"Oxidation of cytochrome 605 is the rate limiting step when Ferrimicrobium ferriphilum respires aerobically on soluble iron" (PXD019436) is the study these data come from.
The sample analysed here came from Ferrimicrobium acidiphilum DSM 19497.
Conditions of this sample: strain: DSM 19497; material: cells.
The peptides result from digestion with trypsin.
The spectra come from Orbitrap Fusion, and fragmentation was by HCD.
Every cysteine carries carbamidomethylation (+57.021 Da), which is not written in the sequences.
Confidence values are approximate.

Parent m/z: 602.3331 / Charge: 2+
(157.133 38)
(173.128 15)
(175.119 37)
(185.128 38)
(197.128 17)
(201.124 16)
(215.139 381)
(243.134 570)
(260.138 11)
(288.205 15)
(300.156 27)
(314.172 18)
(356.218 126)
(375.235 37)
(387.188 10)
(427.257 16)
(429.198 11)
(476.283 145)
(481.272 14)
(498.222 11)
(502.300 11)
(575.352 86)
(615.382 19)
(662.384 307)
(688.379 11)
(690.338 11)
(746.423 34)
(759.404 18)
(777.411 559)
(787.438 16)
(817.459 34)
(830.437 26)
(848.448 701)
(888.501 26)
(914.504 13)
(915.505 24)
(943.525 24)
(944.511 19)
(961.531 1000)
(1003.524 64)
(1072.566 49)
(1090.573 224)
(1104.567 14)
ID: IELADSVTSLR (secure)
Modifications: none
Precursor mass error: +0.8 ppm
Cleavages seen: 10 of 10
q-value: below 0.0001
From protein: Depupylase (dop, A0A0D8FXJ8)
Protein positions: 276-286
Species: Ferrimicrobium acidiphilum
Neutral mass: 1202.652 Da
Order not shown by the fragments: none
Peak labels: LA-CO internal 157.13 | VT-CO internal 173.13 | y1 175.12 | LA internal 185.13 | VT internal 201.12 | a2 215.14 | b2 243.13 | y2 288.21 | LAD internal 300.16 | ELA internal 314.17 | b3 356.22 | y3 375.24 | LADS internal 387.19 | b4 427.26 | ELAD internal 429.20 | y4 476.28 | y9 2+ 481.27 | y5 575.35 | y6 662.38 | y7-H2O 759.40 | y7 777.41 | y8-H2O 830.44 | y8 848.45 | y9-H2O 943.53 | y9-NH3 944.51 | y9 961.53 | y10-H2O 1072.57 | y10 1090.57